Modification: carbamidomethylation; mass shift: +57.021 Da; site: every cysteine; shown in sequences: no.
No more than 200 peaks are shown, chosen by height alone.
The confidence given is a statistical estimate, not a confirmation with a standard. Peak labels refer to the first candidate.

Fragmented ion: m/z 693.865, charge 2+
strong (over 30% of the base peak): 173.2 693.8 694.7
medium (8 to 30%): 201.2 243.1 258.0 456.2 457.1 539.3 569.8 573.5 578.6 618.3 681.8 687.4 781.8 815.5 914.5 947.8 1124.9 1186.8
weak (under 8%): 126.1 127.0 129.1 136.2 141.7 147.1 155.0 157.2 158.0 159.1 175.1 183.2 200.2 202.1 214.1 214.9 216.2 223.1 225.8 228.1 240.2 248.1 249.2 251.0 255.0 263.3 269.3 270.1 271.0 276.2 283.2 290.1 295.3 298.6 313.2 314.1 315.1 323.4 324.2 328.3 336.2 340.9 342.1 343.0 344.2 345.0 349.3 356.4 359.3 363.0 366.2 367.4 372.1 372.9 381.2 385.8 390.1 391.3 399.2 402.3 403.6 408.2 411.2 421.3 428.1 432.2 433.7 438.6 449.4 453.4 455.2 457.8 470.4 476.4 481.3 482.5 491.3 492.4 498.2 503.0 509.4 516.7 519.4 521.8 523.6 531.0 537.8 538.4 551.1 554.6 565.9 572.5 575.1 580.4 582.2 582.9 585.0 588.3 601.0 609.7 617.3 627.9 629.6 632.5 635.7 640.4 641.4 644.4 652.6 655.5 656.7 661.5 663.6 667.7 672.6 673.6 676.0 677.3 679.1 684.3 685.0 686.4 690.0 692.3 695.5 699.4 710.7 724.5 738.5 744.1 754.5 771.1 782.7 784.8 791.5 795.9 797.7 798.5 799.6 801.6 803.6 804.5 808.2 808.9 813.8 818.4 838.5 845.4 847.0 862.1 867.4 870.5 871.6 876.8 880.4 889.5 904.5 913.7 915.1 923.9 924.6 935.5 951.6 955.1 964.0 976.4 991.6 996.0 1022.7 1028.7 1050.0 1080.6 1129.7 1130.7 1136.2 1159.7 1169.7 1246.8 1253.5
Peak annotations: 173.2 a2, 687.4 y6, 573.5 y5, 815.5 y7, 914.5 y8, 258.0 b3, 201.2 b2, 1186.8 y11, 147.1 y1, 276.2 y2, 359.3 b4, 476.4 y4, 240.2 b3-H2O, 685.0 p-H2O²⁺, 1129.7 y10, 1028.7 y9, 183.2 b2-H2O
Matches:
* SIGTNVQNPLSEK | confident
Mods: none
Molecular formula: C58H99N17O22
Calculated monoisotopic mass: 1385.7151 Da
Bonds covered: 10 of 12
Protein: PqqA peptide cyclase (pqqE, A9W3R0)
Protein positions: 369-381
Protein's organism: Methylorubrum extorquens
Precursor neutral mass: 1385.715 Da
Order not shown by the fragments: S1-I2, L10-S11

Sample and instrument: The biological material was derived from Methylorubrum extorquens PA1. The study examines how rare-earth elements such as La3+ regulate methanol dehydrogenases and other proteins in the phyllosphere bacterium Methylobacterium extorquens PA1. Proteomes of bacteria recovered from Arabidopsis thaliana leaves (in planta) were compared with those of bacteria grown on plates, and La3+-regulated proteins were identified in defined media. Sample conditions: strain: PA1; material: bacterial cells. Cleavage enzyme: trypsin. Fragmentation by HCD; spectra measured on Orbitrap Fusion. Fragments were measured at unit resolution, so match them within 0.5 m/z.